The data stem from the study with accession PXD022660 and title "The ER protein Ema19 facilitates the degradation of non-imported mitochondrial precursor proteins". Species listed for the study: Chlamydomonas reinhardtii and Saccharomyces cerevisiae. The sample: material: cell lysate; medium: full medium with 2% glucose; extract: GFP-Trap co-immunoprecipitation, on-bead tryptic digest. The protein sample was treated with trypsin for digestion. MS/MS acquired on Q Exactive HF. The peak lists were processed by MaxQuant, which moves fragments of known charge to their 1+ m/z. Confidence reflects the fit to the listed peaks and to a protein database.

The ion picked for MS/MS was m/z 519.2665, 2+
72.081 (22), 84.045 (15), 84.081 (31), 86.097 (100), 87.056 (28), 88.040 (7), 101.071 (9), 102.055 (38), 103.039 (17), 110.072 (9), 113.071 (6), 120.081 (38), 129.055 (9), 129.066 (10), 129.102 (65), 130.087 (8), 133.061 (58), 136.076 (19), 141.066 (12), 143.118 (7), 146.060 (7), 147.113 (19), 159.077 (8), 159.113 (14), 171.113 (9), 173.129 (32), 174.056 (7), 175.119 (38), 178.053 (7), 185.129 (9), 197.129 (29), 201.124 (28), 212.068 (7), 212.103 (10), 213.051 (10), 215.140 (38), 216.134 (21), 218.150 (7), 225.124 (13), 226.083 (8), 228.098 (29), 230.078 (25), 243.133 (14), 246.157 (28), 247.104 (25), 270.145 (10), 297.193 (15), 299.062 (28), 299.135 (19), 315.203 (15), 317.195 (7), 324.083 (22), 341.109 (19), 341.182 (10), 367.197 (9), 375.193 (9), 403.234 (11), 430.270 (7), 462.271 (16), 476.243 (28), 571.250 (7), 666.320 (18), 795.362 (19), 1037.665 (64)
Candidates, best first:
1) SKVFSIENN - 99%
Modified residues: none
Molecular formula: C45H72N12O16
Bonds covered: 5 of 8
Source protein: Large subunit GTPase 1 (LSG1, P53145)
Position in protein: 632-640
Protein's organism: Saccharomyces cerevisiae
Precursor neutral mass: 1036.518 Da
Labelled peaks:
86.097	L/I immonium
133.061	y1
102.055	E immonium
120.081	F immonium
84.081	K-NH3 immonium
87.056	N immonium
247.104	y2
230.078	y2-NH3
72.081	V immonium
216.134	b2
462.271	b4
297.193	b3-H2O
84.045	E-H2O immonium
315.203	b3